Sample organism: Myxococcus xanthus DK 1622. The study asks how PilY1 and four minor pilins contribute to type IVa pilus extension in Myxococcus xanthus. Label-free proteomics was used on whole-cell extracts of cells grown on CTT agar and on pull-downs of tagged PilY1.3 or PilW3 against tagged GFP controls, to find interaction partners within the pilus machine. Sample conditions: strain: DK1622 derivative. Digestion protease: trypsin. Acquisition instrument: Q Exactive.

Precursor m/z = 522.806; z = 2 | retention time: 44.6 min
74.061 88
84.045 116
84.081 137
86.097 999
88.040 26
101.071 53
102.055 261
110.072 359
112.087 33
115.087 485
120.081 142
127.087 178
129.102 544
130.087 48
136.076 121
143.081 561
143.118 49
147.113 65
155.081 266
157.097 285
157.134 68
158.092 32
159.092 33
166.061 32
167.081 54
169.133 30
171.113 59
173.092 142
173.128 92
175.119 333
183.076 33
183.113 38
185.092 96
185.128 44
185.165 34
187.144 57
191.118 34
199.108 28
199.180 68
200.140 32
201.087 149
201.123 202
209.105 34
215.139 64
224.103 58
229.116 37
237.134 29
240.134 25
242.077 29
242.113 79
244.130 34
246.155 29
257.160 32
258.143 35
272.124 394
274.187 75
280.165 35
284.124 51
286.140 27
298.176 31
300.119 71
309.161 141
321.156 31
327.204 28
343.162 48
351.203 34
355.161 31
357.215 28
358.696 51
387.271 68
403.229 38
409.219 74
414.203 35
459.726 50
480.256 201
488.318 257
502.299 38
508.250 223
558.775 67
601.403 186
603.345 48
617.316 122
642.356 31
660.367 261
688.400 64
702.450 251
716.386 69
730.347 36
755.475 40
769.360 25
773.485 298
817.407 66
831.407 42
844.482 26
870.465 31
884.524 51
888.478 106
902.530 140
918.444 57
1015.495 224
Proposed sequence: AAEATLTLVR [0.99]
Molecular formula: C45H81N13O15; Calculated monoisotopic mass: 1043.5975 Da; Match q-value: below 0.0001; Protein: TonB-dependent receptor (MXAN_0518, Q1DEY6); Residues: 175-184; Protein's organism: Myxococcus xanthus; Order not shown by the fragments: none
Fragment matches:
ion	m/z
imm. T	74.061
imm. E-H2O	84.045
imm. L/I	86.097
imm. E	102.055
imm. R-NH3	112.087
a_2	115.087
b_2	143.081
y_1-NH3	158.092
y_1	175.119
a_3	244.130
y_2-NH3	257.160
b_3	272.124
y_2	274.187
b_4	343.162
y_3	387.271
y_4	488.318
y_5	601.403
y_6	702.450
y_7-H2O	755.475
y_7	773.485
y_8-H2O	884.524
y_8	902.530
Probably co-isolated: GVDLGTVVER, 2+, precursor 522.79. Ions: b_2 157.097, y_3 403.229, y_4 502.299, y_5 603.345, y_6 660.367, y_8 888.478